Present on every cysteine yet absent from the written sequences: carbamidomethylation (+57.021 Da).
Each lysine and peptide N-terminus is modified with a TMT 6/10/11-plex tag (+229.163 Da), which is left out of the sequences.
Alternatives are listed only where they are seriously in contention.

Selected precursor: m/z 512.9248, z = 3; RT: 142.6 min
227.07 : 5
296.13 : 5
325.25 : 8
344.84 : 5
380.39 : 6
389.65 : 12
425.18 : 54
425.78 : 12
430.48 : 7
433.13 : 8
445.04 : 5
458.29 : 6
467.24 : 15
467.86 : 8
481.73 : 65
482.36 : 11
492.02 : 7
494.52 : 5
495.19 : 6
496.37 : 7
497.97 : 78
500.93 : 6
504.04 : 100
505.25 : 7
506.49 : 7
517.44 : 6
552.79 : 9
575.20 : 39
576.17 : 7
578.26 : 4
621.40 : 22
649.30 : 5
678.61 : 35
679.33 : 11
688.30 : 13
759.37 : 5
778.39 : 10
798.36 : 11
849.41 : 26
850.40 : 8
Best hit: SNFAEALAAHNY (very strong, 99%)
Modified residues: only the fixed ones
Molecular formula: C66[13C]4H102N17[15N]O21
Calculated monoisotopic mass: 1535.7571 Da
Backbone bonds with an ion: 9 of 11
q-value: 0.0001
Protein: Protein disulfide-isomerase (P4hb, P04785)
Location: 34-45
Species: Rattus norvegicus
Observed mass: 1535.753 Da
Order not fixed by the main ion series: S1-F3
Fragment assignments:
296.13	y2
433.13	y3
504.04	y4
575.20	y5
688.30	y6
344.84	y6 2+
759.37	y7
380.39	y7 2+
578.26	b3
649.30	b4
778.39	b5
389.65	b5 2+
849.41	b6
425.18	b6 2+
481.73	b7 2+
517.44	b8 2+
552.79	b9 2+
621.40	b10 2+
678.61	b11 2+
576.17	y5 iso1
850.40	b6 iso1

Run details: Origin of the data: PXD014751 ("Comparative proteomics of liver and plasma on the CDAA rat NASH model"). The biological source of the sample is Rattus norvegicus. Conditions of this sample: strain: Han Wistar (RjHan:WI); time: 12 weeks on diet; diet: CDAA and CSAA animals mixed in one TMT plex. The proteins had been digested by trypsin. Note that the data were acquired on Orbitrap Fusion Lumos with CID fragmentation. Fragments were measured at unit resolution, so match them within 0.5 m/z.